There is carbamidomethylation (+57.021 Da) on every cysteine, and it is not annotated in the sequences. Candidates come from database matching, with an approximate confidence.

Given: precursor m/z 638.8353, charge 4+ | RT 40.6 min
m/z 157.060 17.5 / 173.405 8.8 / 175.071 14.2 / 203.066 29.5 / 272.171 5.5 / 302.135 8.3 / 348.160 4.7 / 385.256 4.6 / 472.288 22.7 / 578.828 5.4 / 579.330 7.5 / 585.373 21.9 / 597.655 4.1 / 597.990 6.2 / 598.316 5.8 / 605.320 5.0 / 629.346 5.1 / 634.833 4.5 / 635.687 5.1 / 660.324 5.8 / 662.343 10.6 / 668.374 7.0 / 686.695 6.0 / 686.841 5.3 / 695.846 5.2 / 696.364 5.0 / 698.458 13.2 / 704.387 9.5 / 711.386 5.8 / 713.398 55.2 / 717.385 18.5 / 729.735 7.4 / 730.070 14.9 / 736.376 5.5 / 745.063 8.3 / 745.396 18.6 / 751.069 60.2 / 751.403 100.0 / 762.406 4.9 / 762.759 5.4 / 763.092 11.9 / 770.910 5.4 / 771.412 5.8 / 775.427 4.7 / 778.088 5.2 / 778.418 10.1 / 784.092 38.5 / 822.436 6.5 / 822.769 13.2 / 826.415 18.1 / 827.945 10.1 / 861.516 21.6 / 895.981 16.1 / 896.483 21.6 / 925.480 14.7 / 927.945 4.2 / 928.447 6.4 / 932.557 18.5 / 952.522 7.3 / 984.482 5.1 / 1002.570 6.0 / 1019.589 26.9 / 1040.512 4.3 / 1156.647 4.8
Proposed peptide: SDVTM[Oxidation]VLHLDPATHSAYLLSLPR (0.99)
PTMs: oxidation on M5 | Calculated mass: 2551.3105 Da | Error: +0.6 ppm | Share of listed intensity explained: 72% | Cleavages seen: 19 of 22 | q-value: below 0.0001 | Protein: Putative transcriptional regulator YvhJ (yvhJ, A0A0D8FXJ1) | Location: 106-128 | Residues the ladder does not order: H8-L9, P11-A12, P22-R23
Fragment assignments: 751.40 [y20 3+ M+1] | 751.07 [y20 3+] | 713.40 [y13 2+] | 784.09 [y21 3+] | 203.07 [b2] | 1019.59 [y9] | 472.29 [y4] | 585.37 [y5] | 861.52 [y7] | 896.48 [y16 2+ M+1] | 932.56 [y8] | 717.39 [y19 3+] | 895.98 [y16 2+] | 175.07 [a2] | 698.46 [y6] | 822.77 [y22 3+ M+1] | 704.39 [y13-H2O 2+] | 302.14 [b3] | 579.33 [y10 2+ M+1] | 952.52 [y17 2+] | 668.37 [y18 3+] | 822.44 [y22 3+] | 928.45 [b17 2+ M+1] | 597.99 [y16 3+ M+1] | 1002.57 [y9-NH3] | 771.41 [y14 2+ M+1] | 272.17 [y2] | 578.83 [y10 2+] | 770.91 [y14 2+] | 629.35 [y11 2+] | 984.48 [b18 2+] | 1156.65 [y10] | 348.16 [internal VTM[Oxidation]] | 385.26 [y3] | 927.95 [b17 2+] | 597.66 [y16 3+]

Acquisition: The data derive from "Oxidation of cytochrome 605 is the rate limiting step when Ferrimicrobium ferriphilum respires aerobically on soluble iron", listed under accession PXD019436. In terms of species, the sample is from Ferrimicrobium acidiphilum DSM 19497. Conditions of this sample: strain: DSM 19497; material: cells. The peptides result from digestion with trypsin. Run on Orbitrap Fusion, fragmented with HCD.